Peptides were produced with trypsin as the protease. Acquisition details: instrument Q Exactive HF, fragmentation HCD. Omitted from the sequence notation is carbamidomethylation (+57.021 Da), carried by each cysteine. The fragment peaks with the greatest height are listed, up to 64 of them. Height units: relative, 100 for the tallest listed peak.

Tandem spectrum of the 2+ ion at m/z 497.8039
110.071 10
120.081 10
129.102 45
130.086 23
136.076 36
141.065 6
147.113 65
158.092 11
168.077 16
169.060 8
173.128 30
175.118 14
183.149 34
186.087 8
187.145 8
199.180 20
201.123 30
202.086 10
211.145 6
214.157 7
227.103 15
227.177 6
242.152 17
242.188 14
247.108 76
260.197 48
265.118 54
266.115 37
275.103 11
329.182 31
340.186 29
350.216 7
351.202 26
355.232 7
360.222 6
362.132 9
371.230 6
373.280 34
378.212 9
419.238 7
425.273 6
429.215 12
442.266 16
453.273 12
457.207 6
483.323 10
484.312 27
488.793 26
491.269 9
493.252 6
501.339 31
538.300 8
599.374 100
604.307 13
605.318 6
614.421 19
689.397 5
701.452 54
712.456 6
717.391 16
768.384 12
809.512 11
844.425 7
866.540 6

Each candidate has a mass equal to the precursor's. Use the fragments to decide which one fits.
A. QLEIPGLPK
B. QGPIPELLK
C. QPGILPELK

B. b and y ion matches: 3 for A, 8 for B and 5 for C.

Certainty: 0.90
Peak identities:
- 147.113: y1 +K
- 260.197: y2 +L
- 373.280: y3 +L
- 599.374: y5 +PE
- 712.456: y6 +I
- 809.512: y7 +P
- 866.540: y8 +G
- 186.087: b2 +QG
- 129.102: y1-H2O
- 130.086: y1-NH3
- 242.188: y2-H2O
- 484.312: y4-H2O
- 168.077: b2-H2O
- 169.060: b2-NH3
- 266.115: b3-NH3
- 378.212: b4-H2O
- 604.307: b6-H2O
- 717.391: b7-H2O
- 158.092: a2
- 488.793: parent-H2O 2+
- 340.186: internal IPE
- 453.273: internal IPEL